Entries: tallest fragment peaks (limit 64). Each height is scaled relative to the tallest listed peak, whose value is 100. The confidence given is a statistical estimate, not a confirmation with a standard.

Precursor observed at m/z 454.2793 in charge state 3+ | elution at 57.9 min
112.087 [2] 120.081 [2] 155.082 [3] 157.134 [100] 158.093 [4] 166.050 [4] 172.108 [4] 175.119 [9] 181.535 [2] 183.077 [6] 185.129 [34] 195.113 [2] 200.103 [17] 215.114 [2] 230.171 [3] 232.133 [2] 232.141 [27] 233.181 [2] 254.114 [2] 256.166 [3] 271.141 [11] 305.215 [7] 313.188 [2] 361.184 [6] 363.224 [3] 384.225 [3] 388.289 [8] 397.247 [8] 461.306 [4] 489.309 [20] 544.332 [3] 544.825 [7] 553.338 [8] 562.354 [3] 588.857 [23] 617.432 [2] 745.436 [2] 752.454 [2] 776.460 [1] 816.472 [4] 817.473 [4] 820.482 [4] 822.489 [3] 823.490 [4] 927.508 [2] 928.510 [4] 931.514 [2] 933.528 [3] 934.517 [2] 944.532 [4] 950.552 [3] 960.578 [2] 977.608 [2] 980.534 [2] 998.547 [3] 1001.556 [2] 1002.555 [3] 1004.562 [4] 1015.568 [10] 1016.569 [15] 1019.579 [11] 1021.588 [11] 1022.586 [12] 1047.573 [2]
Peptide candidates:
* ALAQALK[+304.2071]EGR (prob. 99%)
Elemental formula: C53[13C]7H106N16[15N]2O17; Theoretical neutral mass: 1359.8159 Da; Error: +0.1 ppm; Share of listed intensity explained: 66%; Backbone bonds with an ion: 7 of 9; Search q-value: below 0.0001; Order not fixed by the main ion series: A1-L2, A5-L6
Ions assigned: 112.087 imm(R-NH3), 157.134 a2, 158.093 y1-NH3, 172.108 internal AQ-CO, 175.119 y1, 185.129 b2, 200.103 internal AQ, 215.114 y2-NH3, 232.141 y2, 256.166 b3, 271.141 internal AQA, 305.215 tag ion, 313.188 internal LAQ, 361.184 y3, 384.225 b4, 397.247 y4++, 489.309 y6++, 544.332 y7-H2O++, 544.825 y7-NH3++, 553.338 y7++, 562.354 internal K[+304.2071]E, 588.857 y8++, 617.432 internal ALK[+304.2071], 776.460 y4-NH3, 960.578 y6-NH3, 977.608 y6

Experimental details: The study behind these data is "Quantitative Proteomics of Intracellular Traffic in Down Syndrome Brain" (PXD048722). Source species: Mus musculus. The sample: strain: Ts65Dn x B6C3F1 offspring; material: cerebral cortex synaptic fraction; extract: Triton-insoluble synaptic fraction. The proteins underwent trypsin digestion. Recorded on Orbitrap Fusion.